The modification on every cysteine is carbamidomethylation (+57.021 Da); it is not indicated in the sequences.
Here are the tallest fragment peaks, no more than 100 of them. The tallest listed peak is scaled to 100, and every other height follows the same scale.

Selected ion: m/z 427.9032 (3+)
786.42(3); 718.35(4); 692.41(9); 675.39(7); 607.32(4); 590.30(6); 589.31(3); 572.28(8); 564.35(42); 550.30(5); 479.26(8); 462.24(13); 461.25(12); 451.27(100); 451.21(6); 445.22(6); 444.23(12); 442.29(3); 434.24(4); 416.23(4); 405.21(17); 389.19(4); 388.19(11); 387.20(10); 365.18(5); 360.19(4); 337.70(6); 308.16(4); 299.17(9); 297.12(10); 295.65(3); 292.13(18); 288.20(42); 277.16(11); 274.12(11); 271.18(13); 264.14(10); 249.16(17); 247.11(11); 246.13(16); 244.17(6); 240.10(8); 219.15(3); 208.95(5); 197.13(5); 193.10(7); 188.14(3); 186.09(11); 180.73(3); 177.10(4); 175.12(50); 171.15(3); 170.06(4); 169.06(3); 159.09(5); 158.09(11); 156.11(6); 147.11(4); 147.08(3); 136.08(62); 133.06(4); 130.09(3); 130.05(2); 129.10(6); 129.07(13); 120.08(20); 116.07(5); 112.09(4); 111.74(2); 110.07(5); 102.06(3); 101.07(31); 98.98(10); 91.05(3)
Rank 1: QYLGQQLYLR
Estimated confidence: 99%
Formula: C59H92N16O16
Intensity explained: 67%
Observed mass: 1280.688 Da
Peak labels: 101.07 a1 | 112.09 imm R-NH3 | 136.08 imm Y | 158.09 y1-NH3 | 175.12 y1 | 186.09 int. GQ | 249.16 int. YL-CO | 264.14 a2 | 271.18 y2-NH3 | 274.12 b2-H2O | 277.16 int. YL | 288.20 y2 | 292.13 b2 | 299.17 int. LGQ | 387.20 b3-H2O | 388.19 b3-NH3 | 405.21 b3 | 434.24 y3-NH3 | 444.23 b4-H2O | 451.27 y3 | 462.24 b4 | 564.35 y4 | 572.28 b5-H2O | 590.30 b5 | 675.39 y5-NH3 | 692.41 y5

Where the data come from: Experimental condition: organism: Arabidopsis thaliana; strain: Columbia; material: submerged culture medium; genotype: wild type; medium: B5 liquid medium with 1% sucrose; extract: Lys-C/trypsin digest. Proteins were subjected to digestion with trypsin. Note that the data were acquired on Q Exactive with HCD fragmentation.